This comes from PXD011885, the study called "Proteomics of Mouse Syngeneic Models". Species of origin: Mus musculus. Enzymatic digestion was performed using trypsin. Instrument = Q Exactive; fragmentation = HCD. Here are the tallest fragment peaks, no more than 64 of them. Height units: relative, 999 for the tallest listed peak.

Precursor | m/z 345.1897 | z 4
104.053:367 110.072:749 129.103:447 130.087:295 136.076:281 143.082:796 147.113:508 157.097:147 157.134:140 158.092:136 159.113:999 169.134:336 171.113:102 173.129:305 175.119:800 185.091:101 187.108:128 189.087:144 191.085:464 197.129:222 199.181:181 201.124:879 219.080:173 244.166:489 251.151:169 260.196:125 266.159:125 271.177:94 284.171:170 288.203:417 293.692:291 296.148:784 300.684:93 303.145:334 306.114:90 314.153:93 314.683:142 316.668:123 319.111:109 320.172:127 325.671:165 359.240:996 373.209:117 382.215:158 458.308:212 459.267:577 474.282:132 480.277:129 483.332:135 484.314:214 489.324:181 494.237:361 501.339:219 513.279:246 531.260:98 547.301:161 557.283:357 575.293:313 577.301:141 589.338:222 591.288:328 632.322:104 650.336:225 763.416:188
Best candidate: ISMSPVLHTQHK (confidence 0.99)
PTMs: none
Elemental formula: C60H100N18O17S
Calculated mass: 1376.7235 Da
Precursor mass error: +4.5 ppm
Explained intensity: 30%
Source protein: Nuclear pore membrane glycoprotein 210 (Nup210, Q9QY81)
Location: 1379-1390
Species: Mus musculus
Observed mass: 1376.730 Da
Interpreted peaks: y1 = 147.113, y2 = 284.171, y4 = 513.279, y5 = 650.336, y5^2 = 325.671, y6 = 763.416, y6^2 = 382.215, y8^2 = 480.277, b2 = 201.124, y1-18 = 129.103, y1-17 = 130.087, y2-18 = 266.159, y5-18 = 632.322, y5-18^2 = 316.668, y6-18^2 = 373.209, b3-18 = 314.153, a2 = 173.129, internal-SMS = 306.114, M immonium = 104.053, H immonium = 110.072